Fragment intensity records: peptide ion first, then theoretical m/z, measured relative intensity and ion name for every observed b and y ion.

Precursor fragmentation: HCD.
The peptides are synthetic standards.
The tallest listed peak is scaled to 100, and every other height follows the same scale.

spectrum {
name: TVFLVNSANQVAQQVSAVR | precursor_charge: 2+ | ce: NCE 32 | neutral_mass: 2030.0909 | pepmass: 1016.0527
m/e;Abundance;assignment
175.119;30;y1
201.123;50;b2
274.187;14;y2
345.224;13;y3
348.192;100;b3
432.257;45;y4
461.276;39;b4
531.325;22;y5
560.344;10;b5
659.383;25;y6
674.387;3;b6
761.419;3;b7
787.442;30;y7
842.460;3;y16^2
858.479;75;y8
946.499;2;b9
957.548;40;y9
1074.558;5;b10
1085.606;24;y10
1173.626;3;b11
1199.649;44;y11
1270.686;32;y12
1357.718;40;y13
1471.761;86;y14
1570.830;27;y15
1683.914;5;y16
1830.982;1;y17
}

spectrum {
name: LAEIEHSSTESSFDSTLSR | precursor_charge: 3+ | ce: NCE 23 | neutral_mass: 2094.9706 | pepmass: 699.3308
m/e;Abundance;assignment
175.119;5;y1
185.128;26;b2
262.151;13;y2
314.171;9;b3
375.235;13;y3
413.209;19;y7^2
427.255;2;b4
456.725;8;y8^2
476.283;15;y4
484.738;3;b9^2
500.241;10;y9^2
549.259;25;b10^2
563.315;45;y5
564.762;2;y10^2
592.775;17;b11^2
636.291;12;b12^2
678.342;100;y6
709.825;4;b13^2
767.339;20;b14^2
770.847;4;y14^2
780.389;2;b7
810.855;5;b15^2
825.410;63;y7
835.369;7;y15^2
867.421;5;b8
891.911;11;y16^2
912.442;28;y8
956.432;46;y17^2
968.468;8;b9
991.951;17;y18^2
999.474;25;y9
1097.511;19;b10
1128.517;3;y10
1184.543;9;b11
1271.575;9;b12
}

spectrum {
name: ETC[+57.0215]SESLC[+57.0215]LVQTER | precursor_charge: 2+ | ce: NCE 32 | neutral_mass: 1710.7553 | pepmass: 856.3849
m/e;Abundance;assignment
175.119;22;y1
231.098;6;b2
304.162;10;y2
391.128;7;b3
405.209;31;y3
478.160;4;b4
533.268;57;y4
632.336;44;y5
694.235;1;b6
745.420;37;y6
905.451;100;y7
1018.535;44;y8
1105.567;94;y9
1234.610;35;y10
1321.642;44;y11
1481.672;10;y12
}

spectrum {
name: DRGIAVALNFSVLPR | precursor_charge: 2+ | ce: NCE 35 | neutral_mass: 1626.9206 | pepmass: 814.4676
m/e;Abundance;assignment
175.119;16;y1
272.135;11;b2
272.172;16;y2
683.383;5;b7
756.954;100;y14^2
796.468;11;b8
832.468;11;y7
910.510;11;b9
945.552;11;y8
1016.589;21;y9
1115.657;11;y10
1144.611;5;b11
1186.694;16;y11
1243.679;11;b12
1356.800;26;y13
}

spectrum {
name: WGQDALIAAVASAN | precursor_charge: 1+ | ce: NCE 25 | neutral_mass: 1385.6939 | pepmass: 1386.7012
m/e;Abundance;assignment
372.167;3;b3
487.194;4;b4
532.273;3;y6
558.231;1;b5
603.310;8;y7
671.315;3;b6
784.399;42;b7
855.436;65;b8
900.515;3;y10
1025.542;100;b10
1183.611;42;b12
1200.622;1;y13
}

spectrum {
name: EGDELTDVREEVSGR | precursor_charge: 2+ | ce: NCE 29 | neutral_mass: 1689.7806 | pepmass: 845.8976
m/e;Abundance;assignment
175.119;23;y1
302.098;4;b3
319.172;6;y3
416.717;3;y7^2
418.241;17;y4
431.141;5;b4
466.251;100;y8^2
523.765;4;y9^2
544.225;4;b5
547.283;7;y5
630.831;21;y11^2
676.326;7;y6
695.352;65;y12^2
752.866;3;y13^2
760.300;7;b7
781.376;29;y14^2
931.496;12;y8
1144.512;4;b10
1273.554;7;b11
1372.623;4;b12
}

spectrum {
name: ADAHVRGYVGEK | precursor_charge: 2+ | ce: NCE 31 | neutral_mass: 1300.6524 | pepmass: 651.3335
m/e;Abundance;assignment
147.113;27;y1
187.071;4;b2
276.155;4;y2
333.177;24;y3
395.167;9;b4
432.245;7;y4
435.714;6;b8^2
485.249;9;b9^2
494.236;5;b5
513.759;9;b10^2
522.783;13;y9^2
558.301;100;y10^2
578.281;21;b11^2
595.309;1;y5
615.815;6;y11^2
650.337;5;b6
652.330;6;y6
707.358;2;b7
808.431;8;y7
870.422;9;b8
907.500;10;y8
969.490;22;b9
1026.512;10;b10
1044.558;3;y9
1115.596;1;y10
1155.554;19;b11
}